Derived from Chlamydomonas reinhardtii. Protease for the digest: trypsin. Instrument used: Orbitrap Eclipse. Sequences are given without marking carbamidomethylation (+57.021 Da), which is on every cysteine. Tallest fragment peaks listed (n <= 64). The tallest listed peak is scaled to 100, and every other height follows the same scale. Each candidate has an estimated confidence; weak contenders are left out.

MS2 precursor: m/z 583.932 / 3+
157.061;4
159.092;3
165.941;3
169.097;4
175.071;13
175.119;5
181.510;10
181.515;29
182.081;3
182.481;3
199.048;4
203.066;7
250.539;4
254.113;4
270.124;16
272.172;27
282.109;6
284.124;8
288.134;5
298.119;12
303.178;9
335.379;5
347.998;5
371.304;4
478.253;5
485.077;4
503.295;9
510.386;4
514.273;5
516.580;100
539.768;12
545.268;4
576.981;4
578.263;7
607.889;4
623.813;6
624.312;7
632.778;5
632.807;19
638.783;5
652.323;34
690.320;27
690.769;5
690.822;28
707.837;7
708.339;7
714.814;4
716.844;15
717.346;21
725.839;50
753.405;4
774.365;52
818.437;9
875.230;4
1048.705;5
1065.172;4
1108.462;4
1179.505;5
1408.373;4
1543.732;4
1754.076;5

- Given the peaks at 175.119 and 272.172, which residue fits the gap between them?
  Gap 97.053: proline (P), residue mass 97.053.

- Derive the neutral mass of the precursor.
  Taking the proton mass 1.00728 off the m/z and then multiplying by 3 gives 1748.774 Da.

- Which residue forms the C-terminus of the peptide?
  R, arginine.

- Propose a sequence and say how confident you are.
  DSPADWVDRYGSEPR
Confidence: very high, 99%

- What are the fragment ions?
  {"y1": 175.12, "y2": 272.17, "y5": 545.27, "y9^2+": 539.77, "y10^2+": 632.81, "y11^2+": 690.32, "y12^2+": 725.84, "y13^2+": 774.37, "y13^3+": 516.58, "b2": 203.07, "b3-H2O": 282.11, "a2": 175.07, "p-NH3^3+": 578.26, "internal-PAD": 284.12, "W immonium": 159.09, "y11^2+ isotope": 690.82}